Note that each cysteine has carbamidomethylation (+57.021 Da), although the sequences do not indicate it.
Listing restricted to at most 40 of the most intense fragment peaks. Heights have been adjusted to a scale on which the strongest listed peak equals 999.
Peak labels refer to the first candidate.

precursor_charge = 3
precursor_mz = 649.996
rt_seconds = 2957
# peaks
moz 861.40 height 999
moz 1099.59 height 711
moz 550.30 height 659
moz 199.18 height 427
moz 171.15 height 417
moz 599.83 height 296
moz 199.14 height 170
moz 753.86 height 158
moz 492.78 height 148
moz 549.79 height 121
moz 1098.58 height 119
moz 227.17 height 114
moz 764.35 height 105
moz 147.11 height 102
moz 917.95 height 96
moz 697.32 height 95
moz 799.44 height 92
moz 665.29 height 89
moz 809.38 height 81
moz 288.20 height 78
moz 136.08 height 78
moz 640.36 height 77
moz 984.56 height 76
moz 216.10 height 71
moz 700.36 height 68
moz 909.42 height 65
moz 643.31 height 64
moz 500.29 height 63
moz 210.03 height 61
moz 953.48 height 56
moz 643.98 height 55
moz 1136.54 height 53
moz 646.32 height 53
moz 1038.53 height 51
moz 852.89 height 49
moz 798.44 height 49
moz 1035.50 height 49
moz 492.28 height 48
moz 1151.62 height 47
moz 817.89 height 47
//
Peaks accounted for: 199.18 = a2, 227.17 = b2, 643.98 = precursor-18^3+, 665.29 = y5, 697.32 = y11^2+, 753.86 = y12^2+, 764.35 = y6, 809.38 = y13-17^2+, 817.89 = y13^2+, 852.89 = y14-17^2+, 861.40 = y14^2+, 909.42 = y15-17^2+, 917.95 = y15^2+
Rank 1: LISQLEQEDKVMTEER
Confidence: 99%
Elemental formula: C81H138N22O31S
Calculated monoisotopic mass: 1946.9619 Da
Bonds covered: 7 of 15
Precursor neutral mass: 1946.966 Da

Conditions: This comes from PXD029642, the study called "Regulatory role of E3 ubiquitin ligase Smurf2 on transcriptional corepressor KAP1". Sample source (organism): Homo sapiens. Sample details: strain: HEK293T; material: cells; genotype: FLAG-KAP1 overexpression. Digestion: trypsin. The fragmentation method was HCD, and the measurements were made on Q Exactive.